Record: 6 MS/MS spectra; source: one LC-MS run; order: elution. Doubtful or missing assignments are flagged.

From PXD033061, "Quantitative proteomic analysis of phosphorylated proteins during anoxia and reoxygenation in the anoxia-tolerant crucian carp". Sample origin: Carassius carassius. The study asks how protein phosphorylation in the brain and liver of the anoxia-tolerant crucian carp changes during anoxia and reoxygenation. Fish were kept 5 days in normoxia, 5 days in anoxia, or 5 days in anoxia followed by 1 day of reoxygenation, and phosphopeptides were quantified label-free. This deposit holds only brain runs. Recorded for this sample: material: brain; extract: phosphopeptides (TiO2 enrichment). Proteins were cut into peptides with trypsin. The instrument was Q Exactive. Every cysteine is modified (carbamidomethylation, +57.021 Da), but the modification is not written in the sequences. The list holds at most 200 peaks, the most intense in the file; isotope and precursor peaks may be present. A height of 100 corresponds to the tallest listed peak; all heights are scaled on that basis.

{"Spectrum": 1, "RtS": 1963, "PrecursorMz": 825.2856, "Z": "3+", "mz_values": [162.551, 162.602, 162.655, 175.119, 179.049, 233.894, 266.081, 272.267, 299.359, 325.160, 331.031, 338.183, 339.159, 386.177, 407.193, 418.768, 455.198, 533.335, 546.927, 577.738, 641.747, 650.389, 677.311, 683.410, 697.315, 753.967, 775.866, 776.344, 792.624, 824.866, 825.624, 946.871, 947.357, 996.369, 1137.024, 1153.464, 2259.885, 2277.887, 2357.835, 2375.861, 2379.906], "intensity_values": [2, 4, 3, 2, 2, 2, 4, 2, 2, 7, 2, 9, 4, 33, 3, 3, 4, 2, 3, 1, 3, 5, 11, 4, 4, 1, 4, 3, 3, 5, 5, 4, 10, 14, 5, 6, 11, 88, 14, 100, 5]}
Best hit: GGRDPGHYS(ph)EDEDS(ph)DTEEYR - fairly confident
Formula: C93H134N28O48P2 | Calculated mass: 2472.8381 Da | Precursor error: -1.2 ppm | Explained intensity: 19% | Order not shown by the fragments: G1-D4, P5-H7, Y8-D15, T16-E18
Fragment ions: y1 175.119; y2 338.183; b7²⁺ 339.159; b4 386.177; b9-H3PO4²⁺ 455.198; b7 677.311; y5 697.315; p-H3PO4³⁺ 792.624; b11-H3PO4 1153.464

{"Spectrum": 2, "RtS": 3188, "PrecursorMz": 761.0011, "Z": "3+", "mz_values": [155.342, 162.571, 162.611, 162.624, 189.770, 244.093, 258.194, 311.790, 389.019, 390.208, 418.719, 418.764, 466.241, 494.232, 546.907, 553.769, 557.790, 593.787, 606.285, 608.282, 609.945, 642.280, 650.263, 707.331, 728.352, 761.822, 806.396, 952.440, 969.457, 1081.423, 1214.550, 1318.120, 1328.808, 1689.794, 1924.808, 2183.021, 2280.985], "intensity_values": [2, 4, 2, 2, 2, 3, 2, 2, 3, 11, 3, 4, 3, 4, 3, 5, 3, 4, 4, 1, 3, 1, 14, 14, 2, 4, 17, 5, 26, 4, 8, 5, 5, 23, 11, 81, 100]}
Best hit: GDALHGS(ph)SQELHYVTTDASGR - tentative / GDALHGSS(ph)QELHYVTTDASGR - tentative
Positional isomers that this scan does not fully resolve.
Fragment ions, assuming the first: b3 244.093; y4 390.208; a5 466.241; b5 494.232; y10²⁺ 553.769; y6 606.285; y7 707.331; p-H3PO4³⁺ 728.352; y8 806.396; y9-NH3 952.440; y9 969.457; b12-H3PO4 1214.550; y16-H3PO4 1689.794; y17 1924.808; p 2280.985

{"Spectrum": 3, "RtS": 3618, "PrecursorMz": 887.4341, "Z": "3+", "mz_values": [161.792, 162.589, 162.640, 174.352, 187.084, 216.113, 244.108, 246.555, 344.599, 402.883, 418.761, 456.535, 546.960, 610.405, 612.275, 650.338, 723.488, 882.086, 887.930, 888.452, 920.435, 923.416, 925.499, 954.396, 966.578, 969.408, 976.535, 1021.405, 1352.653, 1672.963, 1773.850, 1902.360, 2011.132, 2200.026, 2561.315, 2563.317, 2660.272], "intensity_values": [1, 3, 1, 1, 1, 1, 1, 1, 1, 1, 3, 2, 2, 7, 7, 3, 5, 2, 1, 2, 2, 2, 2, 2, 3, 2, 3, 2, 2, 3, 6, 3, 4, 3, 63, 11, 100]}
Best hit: REEAGS(ph)PVDSKTELDQDLPLRPK - tentative
Fragment ions: y5 610.405; b6-H3PO4 612.275; y6 723.488; b17-H3PO4²⁺ 920.435; b9-H3PO4 923.416; y8 966.578; b17²⁺ 969.408; b9 1021.405

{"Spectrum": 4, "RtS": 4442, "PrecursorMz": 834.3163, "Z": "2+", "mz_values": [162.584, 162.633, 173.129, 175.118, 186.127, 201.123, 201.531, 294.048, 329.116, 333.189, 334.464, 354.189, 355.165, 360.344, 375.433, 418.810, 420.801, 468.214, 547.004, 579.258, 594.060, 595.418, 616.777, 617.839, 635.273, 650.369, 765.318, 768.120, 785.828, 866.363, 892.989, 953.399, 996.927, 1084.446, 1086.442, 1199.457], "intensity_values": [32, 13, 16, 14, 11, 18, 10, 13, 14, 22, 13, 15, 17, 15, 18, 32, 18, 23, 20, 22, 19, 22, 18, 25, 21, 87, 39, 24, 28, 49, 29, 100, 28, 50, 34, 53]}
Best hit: SLS(ph)TDMSTGEMDTGR - leaning / SLST(ph)DMSTGEMDTGR - doubtful / S(ph)LSTDMSTGEMDTGR - doubtful
Positional isomers that this scan does not fully resolve.
Fragment ions, assuming the first: a2 173.129; y1 175.118; b2 201.123; y3 333.189; y5 579.258; y7 765.318; y8 866.363; y9 953.399; y10 1084.446; y11 1199.457

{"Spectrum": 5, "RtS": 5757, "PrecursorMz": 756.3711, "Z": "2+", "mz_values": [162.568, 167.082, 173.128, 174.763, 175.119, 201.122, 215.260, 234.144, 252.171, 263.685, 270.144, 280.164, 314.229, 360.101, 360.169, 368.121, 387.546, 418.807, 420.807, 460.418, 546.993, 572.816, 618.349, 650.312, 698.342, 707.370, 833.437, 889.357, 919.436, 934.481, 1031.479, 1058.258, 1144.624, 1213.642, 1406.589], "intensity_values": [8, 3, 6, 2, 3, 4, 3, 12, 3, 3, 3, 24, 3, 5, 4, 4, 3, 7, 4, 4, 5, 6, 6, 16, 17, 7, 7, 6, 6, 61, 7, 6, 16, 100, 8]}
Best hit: SLS(ph)PITNTEAAISK - fairly confident
Formula: C61H107N16O26P | Calculated mass: 1510.7280 Da | Precursor error: -0.2 ppm | Explained intensity: 61% | Order not shown by the fragments: S1-L2, P4-I5, N7-T8, E9-I12, S13-K14
Fragment ions: a2 173.128; b2 201.122; y2 234.144; b3-H3PO4 270.144; b3 368.121; y11²⁺ 572.816; y6 618.349; p-H3PO4²⁺ 707.370; y8 833.437; y9 934.481; y11 1144.624; y12-H3PO4 1213.642

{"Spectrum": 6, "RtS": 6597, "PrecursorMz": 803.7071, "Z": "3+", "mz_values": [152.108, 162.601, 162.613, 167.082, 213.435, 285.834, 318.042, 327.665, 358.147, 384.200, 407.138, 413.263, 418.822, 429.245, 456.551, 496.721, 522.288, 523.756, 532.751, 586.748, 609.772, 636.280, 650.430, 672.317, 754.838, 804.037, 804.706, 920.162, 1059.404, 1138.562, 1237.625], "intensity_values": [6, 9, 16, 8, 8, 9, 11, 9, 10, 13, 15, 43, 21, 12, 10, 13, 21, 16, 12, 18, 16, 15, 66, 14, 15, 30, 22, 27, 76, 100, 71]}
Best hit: FVHS(ph)ENQHLVSTEALDFLDK - fairly confident
Formula: C104H158N27O37P | Calculated mass: 2408.1050 Da | Precursor error: -2.3 ppm | Explained intensity: 43% | Order not shown by the fragments: F1-H3, S4-H8, S11-D16, F17-K20
Fragment ions: b3 384.200; y4 522.288; b9²⁺ 586.748; b10²⁺ 636.280; b8 1059.404; y10 1138.562; y11 1237.625